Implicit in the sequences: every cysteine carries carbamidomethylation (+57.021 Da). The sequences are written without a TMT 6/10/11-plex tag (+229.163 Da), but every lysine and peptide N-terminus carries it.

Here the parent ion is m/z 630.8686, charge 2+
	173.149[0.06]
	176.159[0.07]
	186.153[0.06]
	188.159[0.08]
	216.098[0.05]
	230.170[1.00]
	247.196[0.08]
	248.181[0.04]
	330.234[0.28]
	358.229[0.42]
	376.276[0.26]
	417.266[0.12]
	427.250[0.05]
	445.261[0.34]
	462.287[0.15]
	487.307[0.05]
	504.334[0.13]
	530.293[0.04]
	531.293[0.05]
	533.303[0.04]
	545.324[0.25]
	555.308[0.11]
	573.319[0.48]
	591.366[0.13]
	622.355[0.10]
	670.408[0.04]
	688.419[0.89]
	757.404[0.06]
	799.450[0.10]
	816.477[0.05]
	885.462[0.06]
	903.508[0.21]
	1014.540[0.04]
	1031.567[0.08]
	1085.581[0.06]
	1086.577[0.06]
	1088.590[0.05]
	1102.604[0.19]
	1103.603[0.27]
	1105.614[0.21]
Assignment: QSQPSQK (99%)
Molecular formula: C48[13C]8H95N13[15N]2O17
Calculated mass: 1259.7239 Da
Share of listed intensity explained: 76%
Bonds covered: 6 of 6
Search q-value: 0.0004
Neutral mass: 1259.723 Da
Order not fixed by the main ion series: none
Matched peaks:
m/z 216.10: int(SQ)
m/z 230.17: intact tag
m/z 330.23: a1
m/z 358.23: b1
m/z 376.28: y1
m/z 417.27: a2
m/z 427.25: b2-H2O
m/z 445.26: b2
m/z 487.31: y2-NH3
m/z 504.33: y2
m/z 545.32: a3
m/z 555.31: b3-H2O
m/z 573.32: b3
m/z 591.37: y3
m/z 622.36: precursor-NH3 2+
m/z 670.41: y4-H2O
m/z 688.42: y4
m/z 757.40: b5
m/z 799.45: y5-NH3
m/z 816.48: y5
m/z 885.46: b6
m/z 903.51: y6

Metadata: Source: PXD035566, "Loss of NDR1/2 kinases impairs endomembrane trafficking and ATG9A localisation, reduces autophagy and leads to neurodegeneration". The sample was taken from Mus musculus. Recorded for this sample: strain: C57BL/6J background; material: hippocampus; time: postnatal day 20; extract: total proteome (phospho-enrichment flow-through), high-pH reversed-phase fraction; tmt mix: 5 control and 5 Ndr1/2 double knockout hippocampi; fraction: high-pH fraction 4. Enzymatic digestion was performed using trypsin. Instrument = Orbitrap Eclipse; fragmentation = HCD.